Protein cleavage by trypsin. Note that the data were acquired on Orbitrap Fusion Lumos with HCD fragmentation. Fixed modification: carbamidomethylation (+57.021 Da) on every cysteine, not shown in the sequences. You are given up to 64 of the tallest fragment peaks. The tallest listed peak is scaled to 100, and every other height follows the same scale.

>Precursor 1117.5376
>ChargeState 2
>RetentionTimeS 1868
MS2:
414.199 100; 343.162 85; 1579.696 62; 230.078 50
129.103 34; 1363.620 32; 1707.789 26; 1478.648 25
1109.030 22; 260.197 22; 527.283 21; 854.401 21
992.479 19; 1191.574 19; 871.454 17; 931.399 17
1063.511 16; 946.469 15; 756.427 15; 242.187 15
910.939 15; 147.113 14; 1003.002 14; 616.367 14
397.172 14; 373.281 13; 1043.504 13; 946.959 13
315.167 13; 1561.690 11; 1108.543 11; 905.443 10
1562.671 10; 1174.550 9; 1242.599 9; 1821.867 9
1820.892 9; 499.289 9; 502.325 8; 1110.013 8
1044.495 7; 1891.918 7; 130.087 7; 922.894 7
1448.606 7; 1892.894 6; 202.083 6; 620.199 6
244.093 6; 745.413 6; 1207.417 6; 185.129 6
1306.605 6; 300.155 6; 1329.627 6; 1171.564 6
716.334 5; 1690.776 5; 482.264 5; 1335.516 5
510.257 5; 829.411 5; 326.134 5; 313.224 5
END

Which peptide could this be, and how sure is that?
* NDIALKTN(+0.98)GDQASCENELLK (prob. 0.99)

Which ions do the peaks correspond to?
129.103 -> y1-H2O, 130.087 -> y1-NH3, 147.113 -> y1, 185.129 -> IA internal, 202.083 -> a2, 230.078 -> b2, 242.187 -> y2-H2O, 244.093 -> DQ internal, 260.197 -> y2, 300.155 -> DIA internal, 313.224 -> ALK internal, 315.167 -> a3, 326.134 -> b3-NH3, 343.162 -> b3, 373.281 -> y3, 397.172 -> b4-NH3, 414.199 -> b4, 499.289 -> a5, 502.325 -> y4, 510.257 -> b5-NH3, 527.283 -> b5, 616.367 -> y5, 745.413 -> y6, 756.427 -> b7, 854.401 -> y15 2+, 871.454 -> b8, 905.443 -> y7, 910.939 -> y16 2+, 922.894 -> b17-NH3 2+, 931.399 -> b17 2+, 992.479 -> y8, 1003.002 -> y18 2+, 1043.504 -> b10, 1063.511 -> y9, 1109.030 -> parent-NH3 2+, 1171.564 -> b11, 1174.550 -> y10-NH3, 1191.574 -> y10, 1242.599 -> b12, 1306.605 -> y11, 1329.627 -> b13, 1363.620 -> y12, 1478.648 -> y13, 1561.690 -> y14-H2O, 1562.671 -> y14-NH3, 1579.696 -> y14, 1690.776 -> y15-NH3, 1707.789 -> y15, 1891.918 -> y17

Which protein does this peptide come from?
Insulin receptor (INSR, P06213), residues 482 to 501.

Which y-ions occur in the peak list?
y1, y2, y3, y4, y5, y6, y7, y8, y9, y10, y11, y12, y13, y14, y15, y16, y17 and y18.